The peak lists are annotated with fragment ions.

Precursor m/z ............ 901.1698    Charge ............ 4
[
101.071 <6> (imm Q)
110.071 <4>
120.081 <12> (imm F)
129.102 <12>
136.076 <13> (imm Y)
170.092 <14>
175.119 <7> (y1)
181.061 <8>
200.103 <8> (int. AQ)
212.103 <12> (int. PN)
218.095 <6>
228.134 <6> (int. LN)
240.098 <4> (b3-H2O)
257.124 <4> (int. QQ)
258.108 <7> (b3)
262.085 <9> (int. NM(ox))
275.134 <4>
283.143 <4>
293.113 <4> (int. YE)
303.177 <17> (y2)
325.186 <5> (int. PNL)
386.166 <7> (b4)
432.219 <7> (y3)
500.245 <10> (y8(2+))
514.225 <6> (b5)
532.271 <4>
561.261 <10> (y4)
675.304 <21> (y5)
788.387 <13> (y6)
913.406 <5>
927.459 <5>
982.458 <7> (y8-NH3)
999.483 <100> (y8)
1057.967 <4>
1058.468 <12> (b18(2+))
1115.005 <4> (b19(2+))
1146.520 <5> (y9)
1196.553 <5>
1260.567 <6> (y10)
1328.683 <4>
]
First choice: ADAQQN(deam)KFN(deam)KDQQSAFYEILNM(ox)PNLNEEQR (confidence 20%); ADAQQNKFN(deam)KDQQ(deam)SAFYEILNM(ox)PNLNEEQR (confidence 10%); ADAQQN(deam)KFNKDQQ(deam)SAFYEILNM(ox)PNLNEEQR (confidence 10%); ADAQQNKFN(deam)KDQ(deam)QSAFYEILNM(ox)PNLNEEQR (confidence 10%)
The fragments leave the site open.

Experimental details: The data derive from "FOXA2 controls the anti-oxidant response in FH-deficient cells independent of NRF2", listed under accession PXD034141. Organism: Mus musculus. The sample: strain: Fh1fl/fl cell line; material: cells; genotype: wild type (Fh1 floxed); treatment: normal IgG pull-down; time: 48 hours culture; extract: RIME immunoprecipitation, on-bead tryptic digest. The protein sample was treated with trypsin for digestion. Instrument: Q Exactive HF, HCD.